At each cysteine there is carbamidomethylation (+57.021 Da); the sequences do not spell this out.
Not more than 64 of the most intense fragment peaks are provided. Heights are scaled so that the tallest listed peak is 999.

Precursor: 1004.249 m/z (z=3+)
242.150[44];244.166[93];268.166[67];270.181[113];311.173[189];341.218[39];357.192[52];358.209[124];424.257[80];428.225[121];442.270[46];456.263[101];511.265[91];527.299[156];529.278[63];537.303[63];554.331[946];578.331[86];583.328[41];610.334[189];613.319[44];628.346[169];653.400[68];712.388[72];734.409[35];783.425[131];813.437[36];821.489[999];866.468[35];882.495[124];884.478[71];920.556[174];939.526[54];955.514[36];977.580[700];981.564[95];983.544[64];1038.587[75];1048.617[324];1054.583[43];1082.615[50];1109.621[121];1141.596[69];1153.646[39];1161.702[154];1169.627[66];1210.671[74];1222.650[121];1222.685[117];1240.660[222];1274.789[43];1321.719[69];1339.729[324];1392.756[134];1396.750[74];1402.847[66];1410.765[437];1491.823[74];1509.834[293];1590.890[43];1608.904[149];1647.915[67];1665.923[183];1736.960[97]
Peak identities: 244.166 = y2 +PK, 358.209 = y3 +N, 554.331 = y5 +PV, 653.400 = y6 +V, 821.489 = y8 +PA, 920.556 = y9 +V, 977.580 = y10 +G, 1048.617 = y11 +A, 1161.702 = y12 +L, 1274.789 = y13 +L, 1402.847 = y15 +GA, 270.181 = b3 +VAV, 456.263 = b4 +W, 527.299 = b5 +A, 628.346 = b6 +T, 939.526 = b9 +PTL, 1169.627 = b11 +ET, 1240.660 = b12 +A, 1339.729 = b13 +V, 1410.765 = b14 +A, 1509.834 = b15 +V, 1608.904 = b16 +V, 1665.923 = b17 +G, 1736.960 = b18 +A, 537.303 = y5-NH3, 610.334 = b6-H2O, 1222.650 = b12-H2O, 1321.719 = b13-H2O, 1392.756 = b14-H2O, 1491.823 = b15-H2O, 1590.890 = b16-H2O, 1647.915 = b17-H2O, 242.150 = int. AVA, 268.166 = int. VPA, 311.173 = int. PVN, 341.218 = int. AVAV, 357.192 = int. AVW, 578.331 = int. PAVPVN, 613.319 = int. PTLETA
Ranking:
  VAVWATPTLETAVAVVGALLAGVPAVPVNPK: 99%
PTMs: none
Chemical formula: C141H232N34O38
Matched intensity: 80%
Cleavages seen: 22 of 30
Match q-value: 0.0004
Order not fixed by the main ion series: V1-V3, P7-L9, E10-T11, P24-A25, P27-V28, P30-K31

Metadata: Biological source: Streptomyces rimosus subsp. rimosus. Sample details: material: cells. Enzyme: trypsin. The instrument in this experiment was Q Exactive HF. These are deconvoluted peaks, so an ion of higher charge, the precursor included, can appear at its 1+ m/z.